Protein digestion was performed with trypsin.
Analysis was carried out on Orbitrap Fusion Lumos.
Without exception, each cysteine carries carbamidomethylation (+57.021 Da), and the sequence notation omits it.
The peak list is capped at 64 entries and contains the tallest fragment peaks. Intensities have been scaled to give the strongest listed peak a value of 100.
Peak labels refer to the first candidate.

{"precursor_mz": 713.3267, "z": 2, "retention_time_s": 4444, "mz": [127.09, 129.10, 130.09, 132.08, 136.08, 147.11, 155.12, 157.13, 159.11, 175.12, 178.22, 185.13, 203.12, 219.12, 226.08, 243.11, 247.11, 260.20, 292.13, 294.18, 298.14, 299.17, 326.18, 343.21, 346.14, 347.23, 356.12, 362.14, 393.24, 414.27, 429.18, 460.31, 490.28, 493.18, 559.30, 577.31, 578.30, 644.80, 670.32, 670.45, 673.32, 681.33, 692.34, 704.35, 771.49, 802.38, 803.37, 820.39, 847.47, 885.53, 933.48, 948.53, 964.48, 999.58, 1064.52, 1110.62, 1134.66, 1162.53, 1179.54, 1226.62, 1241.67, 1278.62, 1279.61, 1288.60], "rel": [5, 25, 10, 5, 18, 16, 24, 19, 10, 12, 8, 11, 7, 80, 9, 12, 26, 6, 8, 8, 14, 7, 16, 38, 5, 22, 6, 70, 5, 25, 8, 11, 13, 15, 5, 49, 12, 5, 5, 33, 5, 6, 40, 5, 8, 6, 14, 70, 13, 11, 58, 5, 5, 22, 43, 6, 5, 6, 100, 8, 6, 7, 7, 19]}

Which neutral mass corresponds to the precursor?
Taking the proton mass 1.00728 off the m/z and then multiplying by 2 gives 1424.639 Da.

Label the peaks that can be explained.
m/z 175.12: y1 +R
m/z 343.21: y3 +PA
m/z 490.28: y4 +F
m/z 577.31: y5 +S
m/z 692.34: y6 +D
m/z 820.39: y7 +Q
m/z 933.48: y8 +L
m/z 1064.52: y9 +M
m/z 1179.54: y10 +D
m/z 1278.62: y11 +V
m/z 247.11: b2 +M[+15.9949]V
m/z 362.14: b3 +D
m/z 493.18: b4 +M
m/z 326.18: y3-NH3
m/z 559.30: y5-H2O
m/z 802.38: y7-H2O
m/z 803.37: y7-NH3
m/z 298.14: b3-CH4SO
m/z 429.18: b4-CH4SO
m/z 670.32: b6-CH4SO
m/z 219.12: a2
m/z 681.33: precursor-CH4SO++
m/z 346.14: internal VDM

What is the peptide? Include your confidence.
1. M[+15.9949]VDMLQDSFPAR, 99%

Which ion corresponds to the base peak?
The ion observed at m/z 1179.54 is y10. It represents the last 10 residues (DMLQDSFPAR), charge 1+.

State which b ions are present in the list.
b2, b3 and b4.